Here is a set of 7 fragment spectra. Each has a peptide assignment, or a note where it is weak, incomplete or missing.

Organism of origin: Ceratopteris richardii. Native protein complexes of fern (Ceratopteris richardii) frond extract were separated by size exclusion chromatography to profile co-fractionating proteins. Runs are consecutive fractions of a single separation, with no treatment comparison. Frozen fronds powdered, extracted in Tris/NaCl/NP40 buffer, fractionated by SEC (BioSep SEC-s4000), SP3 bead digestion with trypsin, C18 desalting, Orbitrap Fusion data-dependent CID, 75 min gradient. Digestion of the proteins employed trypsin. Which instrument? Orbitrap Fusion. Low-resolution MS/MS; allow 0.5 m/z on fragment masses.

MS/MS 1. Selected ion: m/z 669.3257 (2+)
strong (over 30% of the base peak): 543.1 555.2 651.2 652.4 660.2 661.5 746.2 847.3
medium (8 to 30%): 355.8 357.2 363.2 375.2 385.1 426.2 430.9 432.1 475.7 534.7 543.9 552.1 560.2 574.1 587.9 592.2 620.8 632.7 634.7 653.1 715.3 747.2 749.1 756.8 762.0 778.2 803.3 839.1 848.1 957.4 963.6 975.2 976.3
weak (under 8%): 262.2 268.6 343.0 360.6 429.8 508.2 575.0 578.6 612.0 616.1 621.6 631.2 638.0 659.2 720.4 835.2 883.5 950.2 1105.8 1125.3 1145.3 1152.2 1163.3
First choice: YAQQTDAGQLSR - very strong
Modified residues: none
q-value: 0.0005
Source protein: Uncharacterized protein (KP509_04G082400, A0A8T2UUV7)
Precursor neutral mass: 1336.637 Da
Identified fragments: y2 = 262.2; y3-H2O = 357.2; b3 = 363.2; y3 = 375.2; y5-NH3 or y10-H2O++ = 543.1; y10++ = 552.1; y5 = 560.2; b5-H2O = 574.1; y11++ = 587.9; b5 = 592.2; y6 = 631.2; parent-H2O++ = 660.2; y7 = 746.2; y7 isotope = 747.2; b7 = 778.2; b8 = 835.2; y8 = 847.3; y8 isotope = 848.1; y9-H2O = 957.4; y9 = 975.2; b11-H2O = 1145.3; b11 = 1163.3

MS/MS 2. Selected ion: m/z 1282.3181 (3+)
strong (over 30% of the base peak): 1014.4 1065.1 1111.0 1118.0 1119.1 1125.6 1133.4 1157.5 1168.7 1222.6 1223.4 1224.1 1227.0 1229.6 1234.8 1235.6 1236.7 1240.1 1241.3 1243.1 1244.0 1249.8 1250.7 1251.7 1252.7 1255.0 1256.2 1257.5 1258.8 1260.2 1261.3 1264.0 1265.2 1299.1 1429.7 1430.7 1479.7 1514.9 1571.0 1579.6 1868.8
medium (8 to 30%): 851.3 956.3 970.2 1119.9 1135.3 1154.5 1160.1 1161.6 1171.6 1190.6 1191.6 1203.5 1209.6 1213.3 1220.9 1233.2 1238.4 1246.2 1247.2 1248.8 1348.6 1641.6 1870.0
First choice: unknown
Precursor neutral mass: 3843.932 Da

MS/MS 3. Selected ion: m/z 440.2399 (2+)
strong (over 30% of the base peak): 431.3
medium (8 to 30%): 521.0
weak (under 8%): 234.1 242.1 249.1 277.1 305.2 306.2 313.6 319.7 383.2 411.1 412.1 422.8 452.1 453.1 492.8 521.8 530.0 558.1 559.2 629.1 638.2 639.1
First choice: QLWFASK - moderate
Precursor neutral mass: 878.465 Da
Identified fragments: y2 = 234.1; y3 = 305.2; y5++ = 319.7; b3-NH3 = 411.1; b3-NH3 isotope = 412.1; parent-H2O++ = 431.3; y4 = 452.1; y4 isotope = 453.1

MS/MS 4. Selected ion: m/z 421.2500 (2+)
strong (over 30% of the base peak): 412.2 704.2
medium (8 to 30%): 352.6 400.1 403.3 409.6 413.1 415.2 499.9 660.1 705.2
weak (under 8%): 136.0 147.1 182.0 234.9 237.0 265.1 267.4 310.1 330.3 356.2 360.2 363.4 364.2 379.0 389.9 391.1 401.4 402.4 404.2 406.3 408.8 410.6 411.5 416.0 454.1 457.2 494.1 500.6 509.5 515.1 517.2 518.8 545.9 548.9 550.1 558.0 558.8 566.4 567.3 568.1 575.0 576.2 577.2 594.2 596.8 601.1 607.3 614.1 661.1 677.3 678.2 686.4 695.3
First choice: HPIVFTK - moderate
Precursor neutral mass: 840.485 Da
Identified fragments: b2 = 234.9; y6++ = 352.6; parent-H2O++ = 412.2; y4 = 494.1; b5-H2O = 576.2; b5-H2O isotope = 577.2; b5 = 594.2; y5 = 607.3; b6-H2O = 677.3; y6-H2O = 686.4; b6 = 695.3; y6 = 704.2; y6 isotope = 705.2

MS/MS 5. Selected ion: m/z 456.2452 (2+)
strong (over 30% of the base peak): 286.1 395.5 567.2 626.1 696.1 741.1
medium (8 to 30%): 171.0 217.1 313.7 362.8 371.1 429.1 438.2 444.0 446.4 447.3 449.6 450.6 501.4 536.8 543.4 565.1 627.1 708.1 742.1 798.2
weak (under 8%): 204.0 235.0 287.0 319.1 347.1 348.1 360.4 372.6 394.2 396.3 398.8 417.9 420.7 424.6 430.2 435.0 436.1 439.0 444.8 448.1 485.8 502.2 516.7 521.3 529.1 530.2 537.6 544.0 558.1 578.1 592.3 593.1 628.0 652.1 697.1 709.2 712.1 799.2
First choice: LGDPPIDGK - strong
Modified residues: none
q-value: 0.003
Source protein: Uncharacterized protein (KP509_06G037500, A0A8T2UM20)
Precursor neutral mass: 910.476 Da
Identified fragments: b2 = 171.0; y2 = 204.0; b3 = 286.1; y6++ = 313.7; y3 = 319.1; y7++ = 371.1; parent-H2O++ = 447.3; y5 = 529.1; y6 = 626.1; y6 isotope = 627.1; b7 = 708.1; b7 isotope = 709.2; y7 = 741.1; y7 isotope = 742.1; y8 = 798.2; y8 isotope = 799.2

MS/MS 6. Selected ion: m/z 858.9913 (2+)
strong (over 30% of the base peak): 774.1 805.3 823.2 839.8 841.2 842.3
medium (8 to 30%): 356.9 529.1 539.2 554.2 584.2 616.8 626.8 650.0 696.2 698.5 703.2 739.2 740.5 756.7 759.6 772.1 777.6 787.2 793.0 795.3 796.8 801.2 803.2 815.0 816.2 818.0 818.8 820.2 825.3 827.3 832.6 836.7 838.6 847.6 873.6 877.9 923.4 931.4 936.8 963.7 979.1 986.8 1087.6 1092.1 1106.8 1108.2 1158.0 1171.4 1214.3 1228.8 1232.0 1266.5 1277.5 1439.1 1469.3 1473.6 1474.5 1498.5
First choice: not identified
Precursor neutral mass: 1715.968 Da

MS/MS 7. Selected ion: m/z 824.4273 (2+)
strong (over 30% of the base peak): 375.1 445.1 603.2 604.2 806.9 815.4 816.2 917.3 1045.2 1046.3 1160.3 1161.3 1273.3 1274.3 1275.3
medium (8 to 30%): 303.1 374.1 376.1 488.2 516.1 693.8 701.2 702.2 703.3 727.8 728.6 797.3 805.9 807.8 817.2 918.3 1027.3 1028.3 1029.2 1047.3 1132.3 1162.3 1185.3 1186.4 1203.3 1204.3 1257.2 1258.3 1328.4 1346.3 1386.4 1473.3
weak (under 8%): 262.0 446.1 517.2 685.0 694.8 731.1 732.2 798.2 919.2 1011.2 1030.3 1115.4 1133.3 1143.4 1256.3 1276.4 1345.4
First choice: unidentified
Precursor neutral mass: 1646.840 Da